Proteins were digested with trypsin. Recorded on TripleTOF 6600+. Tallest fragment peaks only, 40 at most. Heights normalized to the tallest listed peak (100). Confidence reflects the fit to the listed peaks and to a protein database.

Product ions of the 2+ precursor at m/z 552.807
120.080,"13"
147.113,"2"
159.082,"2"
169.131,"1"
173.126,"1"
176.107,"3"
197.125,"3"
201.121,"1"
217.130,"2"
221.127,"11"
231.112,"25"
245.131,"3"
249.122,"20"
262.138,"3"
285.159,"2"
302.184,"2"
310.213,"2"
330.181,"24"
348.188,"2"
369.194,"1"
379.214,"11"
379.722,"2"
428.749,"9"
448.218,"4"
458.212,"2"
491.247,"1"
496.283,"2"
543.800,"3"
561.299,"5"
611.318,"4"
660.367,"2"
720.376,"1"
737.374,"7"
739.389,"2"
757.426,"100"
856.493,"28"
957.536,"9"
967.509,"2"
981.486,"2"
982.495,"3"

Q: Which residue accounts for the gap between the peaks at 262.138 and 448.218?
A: Here the gap is 186.080, a match for tryptophan (W) with its residue mass of 186.079.

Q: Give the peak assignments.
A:
147.11,y1 +K
262.14,y2 +D
448.22,y3 +W
561.30,y4 +L
660.37,y5 +V
757.43,y6 +P
379.21,y6++
856.49,y7 +V
428.75,y7++
957.54,y8 +T
249.12,b2 +FT
348.19,b3 +V
231.11,b2-H2O
330.18,b3-H2O
221.13,a2
543.80,precursor-H2O++
173.13,internal-TV-CO
201.12,internal-TV
310.21,internal-PVL
611.32,internal-PVLWD
120.08,F immonium

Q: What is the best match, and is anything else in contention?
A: FTVPVLWDK - confident

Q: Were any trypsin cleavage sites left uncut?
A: No site was missed.